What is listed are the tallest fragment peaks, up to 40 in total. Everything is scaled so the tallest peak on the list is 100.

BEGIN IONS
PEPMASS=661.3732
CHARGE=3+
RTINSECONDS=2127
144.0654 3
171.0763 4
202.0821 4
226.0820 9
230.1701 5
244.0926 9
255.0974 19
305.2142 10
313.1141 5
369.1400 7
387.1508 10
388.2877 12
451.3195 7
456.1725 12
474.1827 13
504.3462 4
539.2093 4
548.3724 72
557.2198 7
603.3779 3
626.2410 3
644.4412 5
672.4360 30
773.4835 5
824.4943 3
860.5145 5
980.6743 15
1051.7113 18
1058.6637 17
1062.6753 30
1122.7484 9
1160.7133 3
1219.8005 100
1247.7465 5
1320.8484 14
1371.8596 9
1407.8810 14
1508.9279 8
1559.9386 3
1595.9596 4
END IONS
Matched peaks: 451.3195 -> y1 +K[+304.2071]; 548.3724 -> y2 +P; 980.6743 -> y3 +K[+304.2071]; 1051.7113 -> y4 +A; 1122.7484 -> y5 +A; 1219.8005 -> y6 +P; 1320.8484 -> y7 +T; 1407.8810 -> y8 +S; 1508.9279 -> y9 +T; 1595.9596 -> y10 +S; 144.0654 -> b1 +[+42.0106]-T; 387.1508 -> b3 +EN; 474.1827 -> b4 +S; 255.0974 -> b2-H2O; 369.1400 -> b3-H2O; 456.1725 -> b4-H2O; 557.2198 -> b5-H2O; 202.0821 -> int. NS; 226.0820 -> int. EN-H2O; 244.0926 -> int. EN; 504.3462 -> int. AK[+304.2071]; 672.4360 -> int. PAAK[+304.2071]; 305.2142 -> whole tag
Interpretation: [+42.0106]-TENSTSTPAAK[+304.2071]PK[+304.2071] - 99%
Modified residues: acetylation on the N-terminus, a TMTpro tag on K11 and a TMTpro tag on K13
Theoretical neutral mass: 1981.0977 Da
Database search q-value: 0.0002
Measured neutral mass: 1981.098 Da
Residues the ladder does not order: E2-N3

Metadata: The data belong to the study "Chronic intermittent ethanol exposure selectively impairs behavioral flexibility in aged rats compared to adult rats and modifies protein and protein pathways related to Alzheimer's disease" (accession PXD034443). Species of origin: Rattus norvegicus. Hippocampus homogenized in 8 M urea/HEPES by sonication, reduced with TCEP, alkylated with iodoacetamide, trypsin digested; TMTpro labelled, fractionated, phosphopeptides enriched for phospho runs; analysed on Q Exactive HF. Conditions of this sample: material: hippocampus; time: aged (70 weeks old at start); tmt mix: ethanol gavage and water gavage rats; fraction: 24. Digested with trypsin. Which instrument? Q Exactive HF.